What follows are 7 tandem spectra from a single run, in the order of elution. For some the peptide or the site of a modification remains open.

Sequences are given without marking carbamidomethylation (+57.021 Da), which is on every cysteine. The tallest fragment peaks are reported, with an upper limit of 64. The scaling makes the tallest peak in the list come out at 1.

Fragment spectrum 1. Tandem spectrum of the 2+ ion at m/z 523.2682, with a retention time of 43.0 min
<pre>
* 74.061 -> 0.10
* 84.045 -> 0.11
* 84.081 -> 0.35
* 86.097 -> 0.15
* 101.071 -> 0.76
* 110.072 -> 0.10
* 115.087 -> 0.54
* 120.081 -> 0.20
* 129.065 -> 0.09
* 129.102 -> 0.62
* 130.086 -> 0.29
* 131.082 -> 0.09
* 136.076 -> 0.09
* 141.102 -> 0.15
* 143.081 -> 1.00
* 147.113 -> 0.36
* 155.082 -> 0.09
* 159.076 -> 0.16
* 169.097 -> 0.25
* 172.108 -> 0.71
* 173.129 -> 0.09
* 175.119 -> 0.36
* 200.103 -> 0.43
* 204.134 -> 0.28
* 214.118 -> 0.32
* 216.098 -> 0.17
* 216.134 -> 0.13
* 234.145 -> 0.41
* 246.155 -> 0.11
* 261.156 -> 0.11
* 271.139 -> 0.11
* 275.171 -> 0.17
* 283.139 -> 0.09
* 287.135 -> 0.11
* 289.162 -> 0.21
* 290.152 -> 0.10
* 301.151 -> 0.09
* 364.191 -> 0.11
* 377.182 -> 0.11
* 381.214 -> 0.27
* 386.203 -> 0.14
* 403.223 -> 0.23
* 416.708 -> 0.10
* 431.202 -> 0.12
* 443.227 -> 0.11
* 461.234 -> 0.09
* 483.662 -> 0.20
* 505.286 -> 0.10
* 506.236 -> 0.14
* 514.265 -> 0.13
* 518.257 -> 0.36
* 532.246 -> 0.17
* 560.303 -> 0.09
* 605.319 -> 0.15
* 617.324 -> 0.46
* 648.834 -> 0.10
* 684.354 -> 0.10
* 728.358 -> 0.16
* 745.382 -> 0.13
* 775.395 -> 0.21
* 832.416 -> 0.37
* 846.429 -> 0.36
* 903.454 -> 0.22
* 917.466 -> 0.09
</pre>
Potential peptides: no peptide assigned
Neutral mass: 1044.522 Da

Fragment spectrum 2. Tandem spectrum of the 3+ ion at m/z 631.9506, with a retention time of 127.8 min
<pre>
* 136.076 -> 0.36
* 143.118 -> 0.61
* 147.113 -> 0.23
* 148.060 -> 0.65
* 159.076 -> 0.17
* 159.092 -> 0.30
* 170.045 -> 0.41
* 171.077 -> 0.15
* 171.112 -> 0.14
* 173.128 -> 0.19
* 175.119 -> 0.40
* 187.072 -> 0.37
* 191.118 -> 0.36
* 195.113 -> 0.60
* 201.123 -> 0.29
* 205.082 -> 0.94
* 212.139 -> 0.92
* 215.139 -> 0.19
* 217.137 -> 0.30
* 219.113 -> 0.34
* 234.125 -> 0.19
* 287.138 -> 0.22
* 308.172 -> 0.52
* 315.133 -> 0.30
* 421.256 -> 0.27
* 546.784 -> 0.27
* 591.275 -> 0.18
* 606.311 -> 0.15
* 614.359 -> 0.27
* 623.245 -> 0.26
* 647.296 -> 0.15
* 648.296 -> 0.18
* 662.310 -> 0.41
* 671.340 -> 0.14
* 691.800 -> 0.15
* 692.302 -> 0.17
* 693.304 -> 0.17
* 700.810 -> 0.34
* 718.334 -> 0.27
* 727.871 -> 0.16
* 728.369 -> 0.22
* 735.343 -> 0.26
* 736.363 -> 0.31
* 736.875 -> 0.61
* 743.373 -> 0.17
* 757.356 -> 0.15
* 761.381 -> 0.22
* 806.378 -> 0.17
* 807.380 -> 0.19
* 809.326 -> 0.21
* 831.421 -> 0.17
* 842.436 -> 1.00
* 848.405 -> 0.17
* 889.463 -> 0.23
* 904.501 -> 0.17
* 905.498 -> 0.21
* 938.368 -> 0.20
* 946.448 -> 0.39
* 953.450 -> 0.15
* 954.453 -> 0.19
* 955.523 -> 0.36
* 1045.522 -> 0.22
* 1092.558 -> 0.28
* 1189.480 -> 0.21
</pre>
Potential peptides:
1. AHGNENWEFAENGLM[Oxidation]R via the M+3 peak: 85%
Neutral mass: 1892.830 Da (M+3 peak) | Order not shown by the fragments: A1-E5, N12-M15
Assigned peaks: y1 175.119, imm W 159.092, y6 735.343, b6 623.245, b7 809.326, b8 938.368, y7 isotope 807.380, y8 isotope 954.453, y7 806.378, y11++ isotope 692.302, y11++ 691.800, y5 606.311, y8 953.450, y6-CH4SO 671.340

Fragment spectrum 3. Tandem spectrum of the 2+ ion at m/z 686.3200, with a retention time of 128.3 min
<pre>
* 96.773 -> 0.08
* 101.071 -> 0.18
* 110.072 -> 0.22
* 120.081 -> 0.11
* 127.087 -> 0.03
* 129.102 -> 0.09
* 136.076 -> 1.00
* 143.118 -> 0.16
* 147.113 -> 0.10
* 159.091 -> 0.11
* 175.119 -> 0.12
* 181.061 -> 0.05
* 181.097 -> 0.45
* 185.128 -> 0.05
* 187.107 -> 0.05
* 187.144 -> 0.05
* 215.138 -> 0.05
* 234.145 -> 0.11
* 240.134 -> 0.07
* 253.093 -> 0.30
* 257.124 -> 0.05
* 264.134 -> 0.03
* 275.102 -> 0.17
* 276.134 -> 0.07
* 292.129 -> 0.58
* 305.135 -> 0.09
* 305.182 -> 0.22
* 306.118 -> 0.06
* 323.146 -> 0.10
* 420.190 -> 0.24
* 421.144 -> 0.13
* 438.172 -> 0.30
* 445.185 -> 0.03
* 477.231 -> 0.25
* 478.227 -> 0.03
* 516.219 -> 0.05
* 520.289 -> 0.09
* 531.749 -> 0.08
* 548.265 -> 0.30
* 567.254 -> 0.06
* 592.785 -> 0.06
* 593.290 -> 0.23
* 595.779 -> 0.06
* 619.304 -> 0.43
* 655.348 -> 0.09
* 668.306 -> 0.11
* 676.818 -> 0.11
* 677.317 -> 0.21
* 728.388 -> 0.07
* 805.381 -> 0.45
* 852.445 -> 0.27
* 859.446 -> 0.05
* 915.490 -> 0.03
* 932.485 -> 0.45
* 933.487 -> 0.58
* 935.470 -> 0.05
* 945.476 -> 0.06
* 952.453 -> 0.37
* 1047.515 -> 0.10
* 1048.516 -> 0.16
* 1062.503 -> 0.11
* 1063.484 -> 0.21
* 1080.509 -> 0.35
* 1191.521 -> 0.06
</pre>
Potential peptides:
1. YQQFWAAGN[Deamidated]ASK: 98%
Neutral mass: 1370.625 Da | Order not shown by the fragments: Y1-Q2, G8-N9
Assigned peaks: imm Y 136.076, b2 292.129, y8 805.381, y7 619.304, y9 952.453, y10 1080.509, y6 548.265, y5 477.231, b3 420.190, y3 305.182, y10-NH3 1063.484, precursor-H2O++ 677.317, imm Q 101.071, b2-NH3 275.102, imm F 120.081, y2 234.145, y10-H2O 1062.503, imm W 159.091, y1 147.113, y1-H2O 129.102, y10-H2O++ 531.749, int QF 276.134, b4 567.254, y11-H2O++ 595.779, int QQ 257.124, a2 264.134

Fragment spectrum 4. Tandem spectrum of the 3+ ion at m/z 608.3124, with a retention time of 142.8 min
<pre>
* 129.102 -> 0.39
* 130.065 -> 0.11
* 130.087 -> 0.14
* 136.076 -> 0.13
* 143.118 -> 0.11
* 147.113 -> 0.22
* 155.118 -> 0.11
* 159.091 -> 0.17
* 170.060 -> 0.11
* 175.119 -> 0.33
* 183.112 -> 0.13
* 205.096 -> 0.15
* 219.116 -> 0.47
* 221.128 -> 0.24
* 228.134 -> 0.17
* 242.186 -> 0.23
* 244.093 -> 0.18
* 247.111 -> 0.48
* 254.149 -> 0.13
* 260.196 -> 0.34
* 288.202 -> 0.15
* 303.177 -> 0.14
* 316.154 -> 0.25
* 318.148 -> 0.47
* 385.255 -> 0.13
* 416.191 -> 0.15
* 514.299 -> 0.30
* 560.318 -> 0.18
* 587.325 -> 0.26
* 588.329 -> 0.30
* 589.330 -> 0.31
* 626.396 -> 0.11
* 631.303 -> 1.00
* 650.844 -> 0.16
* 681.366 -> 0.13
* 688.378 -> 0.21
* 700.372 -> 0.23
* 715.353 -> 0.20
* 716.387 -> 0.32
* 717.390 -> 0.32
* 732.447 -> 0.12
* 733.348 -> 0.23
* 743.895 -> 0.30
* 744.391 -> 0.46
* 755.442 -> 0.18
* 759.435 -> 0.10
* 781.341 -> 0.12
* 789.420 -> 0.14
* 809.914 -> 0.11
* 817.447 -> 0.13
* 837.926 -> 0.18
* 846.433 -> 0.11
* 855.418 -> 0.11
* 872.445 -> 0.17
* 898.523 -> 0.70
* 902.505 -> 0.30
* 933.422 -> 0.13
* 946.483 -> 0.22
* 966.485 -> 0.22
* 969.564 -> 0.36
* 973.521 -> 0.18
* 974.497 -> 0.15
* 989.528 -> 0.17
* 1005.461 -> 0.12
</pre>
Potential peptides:
1. FGMSVEVSTVRDPELR via the M+1 peak: 90%
Neutral mass: 1821.915 Da (M+1 peak) | Order not shown by the fragments: E6-D12, P13-E14
Assigned peaks: y13++ isotope 744.391, y1 175.119, y4 514.299, y13++ 743.895, y12++ 700.372, y15++ 837.926, y11++ 650.844, y2 288.202, b2 205.096

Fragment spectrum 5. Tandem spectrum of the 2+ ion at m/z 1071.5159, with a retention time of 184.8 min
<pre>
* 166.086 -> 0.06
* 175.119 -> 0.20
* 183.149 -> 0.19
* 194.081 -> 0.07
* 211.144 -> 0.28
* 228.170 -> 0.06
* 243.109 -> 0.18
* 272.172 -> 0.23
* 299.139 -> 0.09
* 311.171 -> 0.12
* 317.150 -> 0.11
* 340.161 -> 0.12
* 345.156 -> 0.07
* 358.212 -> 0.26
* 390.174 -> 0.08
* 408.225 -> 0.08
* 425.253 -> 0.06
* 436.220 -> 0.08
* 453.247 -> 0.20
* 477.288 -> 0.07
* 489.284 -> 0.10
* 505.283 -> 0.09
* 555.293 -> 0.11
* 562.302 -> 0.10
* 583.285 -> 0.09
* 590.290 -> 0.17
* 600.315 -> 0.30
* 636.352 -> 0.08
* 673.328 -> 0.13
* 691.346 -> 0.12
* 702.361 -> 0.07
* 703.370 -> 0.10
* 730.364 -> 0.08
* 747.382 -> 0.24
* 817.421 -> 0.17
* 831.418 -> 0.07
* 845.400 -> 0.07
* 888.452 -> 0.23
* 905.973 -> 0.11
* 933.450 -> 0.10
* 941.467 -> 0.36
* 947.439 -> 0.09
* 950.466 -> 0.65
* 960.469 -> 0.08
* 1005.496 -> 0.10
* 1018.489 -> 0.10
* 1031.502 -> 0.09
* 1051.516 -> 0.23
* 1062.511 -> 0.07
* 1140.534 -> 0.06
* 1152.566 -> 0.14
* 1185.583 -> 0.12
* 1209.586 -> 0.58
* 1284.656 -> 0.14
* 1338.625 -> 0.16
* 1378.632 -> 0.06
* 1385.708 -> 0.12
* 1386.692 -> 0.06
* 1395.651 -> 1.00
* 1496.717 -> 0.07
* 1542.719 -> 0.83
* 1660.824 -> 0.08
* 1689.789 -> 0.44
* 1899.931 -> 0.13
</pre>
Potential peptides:
1. GGQPLFFGEGTYANLS[Formyl]QTAR: 55%
2. GGQPLFFGEGTYANLSQT[Formyl]AR: 35%
The site of the modification is ambiguous.
Neutral mass: 2141.017 Da
Assigned peaks, taking the likeliest candidate: y13 1395.651, y14 1542.719, y17++ 950.466, y11 1209.586, y15 1689.789, y17-H2O++ 941.467, b6 600.315, int PL 211.144, int PLF 358.212, b7 747.382, y8 888.452, y9 1051.516, b5 453.247, y1 175.119, int PL-CO 183.149, b3 243.109, y5 590.290, y7 817.421, y12 1338.625, y10 1152.566, y17 1899.931, b4 340.161, int PLFFGE 691.346, y6 703.370, b9 933.450, int PLFFG 562.302, y18-H2O++ 1005.496, int PLFF 505.283, b6-NH3 583.285, int LFF 408.225, b5-NH3 436.220, precursor-H2O++ 1062.511, y15++ 845.400, a5 425.253, y13-NH3 1378.632

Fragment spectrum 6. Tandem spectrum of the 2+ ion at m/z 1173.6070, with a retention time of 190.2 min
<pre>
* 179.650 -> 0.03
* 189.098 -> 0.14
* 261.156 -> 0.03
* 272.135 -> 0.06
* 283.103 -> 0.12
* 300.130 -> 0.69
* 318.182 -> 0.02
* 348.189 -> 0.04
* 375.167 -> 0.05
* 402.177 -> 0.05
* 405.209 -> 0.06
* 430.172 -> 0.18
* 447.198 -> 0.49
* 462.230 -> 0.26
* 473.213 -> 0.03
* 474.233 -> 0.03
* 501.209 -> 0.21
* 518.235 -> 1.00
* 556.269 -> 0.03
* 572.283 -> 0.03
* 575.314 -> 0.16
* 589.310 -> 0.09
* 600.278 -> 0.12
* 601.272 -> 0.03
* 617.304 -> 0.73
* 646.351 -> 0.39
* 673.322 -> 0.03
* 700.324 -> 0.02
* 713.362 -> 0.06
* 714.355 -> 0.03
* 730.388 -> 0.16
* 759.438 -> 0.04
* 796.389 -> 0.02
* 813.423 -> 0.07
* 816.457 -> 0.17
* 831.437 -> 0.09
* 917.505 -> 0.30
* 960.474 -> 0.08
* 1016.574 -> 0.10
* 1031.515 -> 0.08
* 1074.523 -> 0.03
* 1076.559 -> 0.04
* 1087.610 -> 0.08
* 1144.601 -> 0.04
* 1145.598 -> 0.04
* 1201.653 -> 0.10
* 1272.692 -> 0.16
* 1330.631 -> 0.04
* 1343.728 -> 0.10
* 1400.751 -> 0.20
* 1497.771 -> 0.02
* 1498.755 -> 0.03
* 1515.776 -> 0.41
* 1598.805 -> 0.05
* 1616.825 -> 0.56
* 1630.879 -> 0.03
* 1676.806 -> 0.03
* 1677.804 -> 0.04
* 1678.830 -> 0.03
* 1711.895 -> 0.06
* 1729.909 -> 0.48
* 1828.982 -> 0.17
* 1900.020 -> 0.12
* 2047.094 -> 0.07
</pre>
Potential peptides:
1. [Formyl]-NQFAVLTNGTANAVTGIALGGSNK: 80%
2. NQFAVLT[Formyl]NGTANAVTGIALGGSNK: 5%
The site of the modification is ambiguous.
Neutral mass: 2345.199 Da
Assigned peaks, taking the likeliest candidate: y7 646.351, y10 917.505, y5 462.230, y9 816.457, y6 575.314, y14 1272.692, y13 1201.653, y11 1016.574, y12 1087.610, y4 405.209, b13 1330.631, y3 348.189, y8 759.438, y2 261.156, b10 1074.523, int FAV 318.182

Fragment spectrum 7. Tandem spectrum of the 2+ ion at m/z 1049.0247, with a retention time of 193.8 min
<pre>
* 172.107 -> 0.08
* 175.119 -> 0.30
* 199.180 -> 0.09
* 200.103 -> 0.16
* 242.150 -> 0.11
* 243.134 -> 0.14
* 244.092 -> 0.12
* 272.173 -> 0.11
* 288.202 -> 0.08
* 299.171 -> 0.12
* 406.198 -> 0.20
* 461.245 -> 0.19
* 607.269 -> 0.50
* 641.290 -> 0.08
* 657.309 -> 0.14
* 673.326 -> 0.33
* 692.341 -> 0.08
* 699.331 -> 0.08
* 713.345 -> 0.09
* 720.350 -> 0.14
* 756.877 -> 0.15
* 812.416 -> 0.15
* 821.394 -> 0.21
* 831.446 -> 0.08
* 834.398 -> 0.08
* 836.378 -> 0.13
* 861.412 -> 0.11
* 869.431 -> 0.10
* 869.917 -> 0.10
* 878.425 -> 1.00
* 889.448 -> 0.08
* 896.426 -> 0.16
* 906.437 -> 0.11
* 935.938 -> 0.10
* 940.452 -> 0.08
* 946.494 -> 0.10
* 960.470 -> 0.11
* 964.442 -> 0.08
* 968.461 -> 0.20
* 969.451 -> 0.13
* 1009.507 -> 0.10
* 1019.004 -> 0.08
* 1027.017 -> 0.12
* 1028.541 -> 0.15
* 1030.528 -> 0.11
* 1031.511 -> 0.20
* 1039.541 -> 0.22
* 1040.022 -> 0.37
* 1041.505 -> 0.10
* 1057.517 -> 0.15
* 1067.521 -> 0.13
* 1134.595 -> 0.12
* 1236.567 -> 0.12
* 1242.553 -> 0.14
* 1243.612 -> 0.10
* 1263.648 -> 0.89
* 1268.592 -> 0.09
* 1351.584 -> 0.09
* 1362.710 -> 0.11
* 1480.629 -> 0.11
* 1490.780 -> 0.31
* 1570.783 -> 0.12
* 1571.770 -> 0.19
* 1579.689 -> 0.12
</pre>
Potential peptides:
1. LIDQDQVPVVFGGWTSASR, carrying a sodium ion in place of a proton (+21.982 Da) at an undetermined site: 40%
Neutral mass: 2096.035 Da
Assigned peaks: y12 1263.648, b5 607.269, precursor-H2O++ 1040.022, y14 1490.780, y1 175.119, y8 821.394, y9 968.461, y10 1067.521, y13 1362.710, b9 1030.528, y17++ 935.938, a2 199.180, b7 834.398

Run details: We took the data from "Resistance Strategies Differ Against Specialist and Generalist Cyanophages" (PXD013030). Sample conditions: organism: Synechococcus; treatment: cyanophage infection. Protease used: trypsin. The peptide ions were fragmented by HCD; the mass spectrometer was Q Exactive.